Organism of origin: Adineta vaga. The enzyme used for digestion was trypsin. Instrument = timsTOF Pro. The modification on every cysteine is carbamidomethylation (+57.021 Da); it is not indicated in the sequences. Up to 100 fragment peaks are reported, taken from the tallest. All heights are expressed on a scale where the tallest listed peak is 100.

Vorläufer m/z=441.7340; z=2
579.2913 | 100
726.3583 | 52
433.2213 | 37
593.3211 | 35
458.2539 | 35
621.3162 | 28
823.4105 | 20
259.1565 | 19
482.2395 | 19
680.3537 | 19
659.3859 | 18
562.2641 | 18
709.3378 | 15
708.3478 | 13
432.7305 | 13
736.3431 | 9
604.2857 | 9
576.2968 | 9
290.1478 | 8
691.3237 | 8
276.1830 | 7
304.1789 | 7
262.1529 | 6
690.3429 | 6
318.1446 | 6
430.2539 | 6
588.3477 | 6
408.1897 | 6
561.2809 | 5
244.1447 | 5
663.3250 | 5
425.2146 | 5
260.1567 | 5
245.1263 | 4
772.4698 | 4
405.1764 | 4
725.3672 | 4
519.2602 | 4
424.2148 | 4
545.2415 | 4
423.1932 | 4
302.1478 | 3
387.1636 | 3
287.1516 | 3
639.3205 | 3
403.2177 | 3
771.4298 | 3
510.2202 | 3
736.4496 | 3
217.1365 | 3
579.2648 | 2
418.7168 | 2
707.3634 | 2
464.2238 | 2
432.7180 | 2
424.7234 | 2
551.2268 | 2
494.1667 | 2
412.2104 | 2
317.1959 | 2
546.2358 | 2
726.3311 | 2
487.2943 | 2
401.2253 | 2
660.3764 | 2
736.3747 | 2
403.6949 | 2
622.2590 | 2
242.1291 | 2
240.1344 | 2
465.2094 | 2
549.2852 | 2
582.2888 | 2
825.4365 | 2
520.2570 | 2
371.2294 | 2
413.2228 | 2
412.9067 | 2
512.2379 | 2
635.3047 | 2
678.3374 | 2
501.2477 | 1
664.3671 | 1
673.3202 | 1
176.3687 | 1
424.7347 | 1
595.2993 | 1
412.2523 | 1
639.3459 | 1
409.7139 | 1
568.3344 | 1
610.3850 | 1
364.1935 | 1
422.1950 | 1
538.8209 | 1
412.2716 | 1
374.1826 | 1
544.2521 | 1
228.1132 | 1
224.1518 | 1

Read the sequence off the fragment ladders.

With m/z 441.7340 and charge 2+, the precursor has a neutral mass of 881.453 Da.

The y ions, taken from the C-terminus, build up from water plus a proton (19.018):
y2 262.1529: +243.1351 = a gap consistent with D + K, or R + S
y3 425.2146: +163.0617 = Y
y4 482.2395: +57.0249 = G
y5 579.2913: +97.0518 = P
y6 726.3583: +147.0670 = F
From the last y ion to the whole peptide (MH+): 156.10 = R

b-ion series, N-terminus onward, starting at 1.007 (a proton):
b2 304.1789: +303.1716 = a gap consistent with F + R
b3 401.2253: +97.0464 = P
b4 458.2539: +57.0286 = G
b5 621.3162: +163.0623 = Y
b6 708.3478: +87.0316 = S
What remains between the final b ion and the whole peptide (MH+, less water)? 156.10 = R

The peptide comes out as RFPGYSR, calculated mass 881.451 Da.

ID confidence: confident, 99%
Peak labels: [(244.1447, "y2-H2O"), (245.1263, "y2-NH3"), (262.1529, "y2"), (276.1830, "a2"), (287.1516, "b2-NH3"), (290.1478, "y5(2+)"), (304.1789, "b2"), (318.1446, "int PGY"), (401.2253, "b3"), (405.1764, "int PGYS"), (408.1897, "y3-NH3"), (425.2146, "y3"), (430.2539, "a4"), (432.7305, "precursor-H2O(2+)"), (433.2213, "precursor-NH3(2+)"), (458.2539, "b4"), (464.2238, "y4-H2O"), (465.2094, "y4-NH3"), (482.2395, "y4"), (561.2809, "y5-H2O"), (562.2641, "y5-NH3"), (579.2913, "y5"), (593.3211, "a5"), (604.2857, "b5-NH3"), (621.3162, "b5"), (680.3537, "a6"), (690.3429, "b6-H2O"), (691.3237, "b6-NH3"), (708.3478, "b6"), (709.3378, "y6-NH3"), (726.3583, "y6")]